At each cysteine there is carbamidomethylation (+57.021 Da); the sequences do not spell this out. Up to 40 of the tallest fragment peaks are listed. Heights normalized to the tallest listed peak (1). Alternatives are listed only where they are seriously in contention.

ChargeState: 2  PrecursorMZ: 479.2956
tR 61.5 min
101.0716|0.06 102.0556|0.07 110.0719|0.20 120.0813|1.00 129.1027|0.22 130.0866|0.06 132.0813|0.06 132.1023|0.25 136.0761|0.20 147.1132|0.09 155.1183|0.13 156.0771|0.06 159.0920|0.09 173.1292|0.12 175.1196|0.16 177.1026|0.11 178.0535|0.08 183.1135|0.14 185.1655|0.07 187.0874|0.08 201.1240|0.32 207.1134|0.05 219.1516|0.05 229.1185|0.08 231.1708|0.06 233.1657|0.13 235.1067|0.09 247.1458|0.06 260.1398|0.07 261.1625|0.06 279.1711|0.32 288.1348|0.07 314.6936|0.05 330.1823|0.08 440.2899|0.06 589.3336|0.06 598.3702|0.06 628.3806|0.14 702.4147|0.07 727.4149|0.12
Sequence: TWKPTLVI
How sure: tentative
Competing matches: n/a
Measured neutral mass: 956.577 Da
What each peak is: y1 132.1023 | y2 231.1708 | b2 288.1348 | b6 727.4149 | a2 260.1398 | imm(W) 159.0920

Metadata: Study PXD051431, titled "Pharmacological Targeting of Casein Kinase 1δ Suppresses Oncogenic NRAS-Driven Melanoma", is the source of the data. The biological material was derived from Homo sapiens. Conditions of this sample: strain: SK-MEL-103; material: cells; treatment: bait: FLAG-S-NRAS Q61R; extract: tandem affinity purification (anti-FLAG then S-protein). Proteins were proteolysed with trypsin. Mass spectrometer Q Exactive, fragmentation HCD.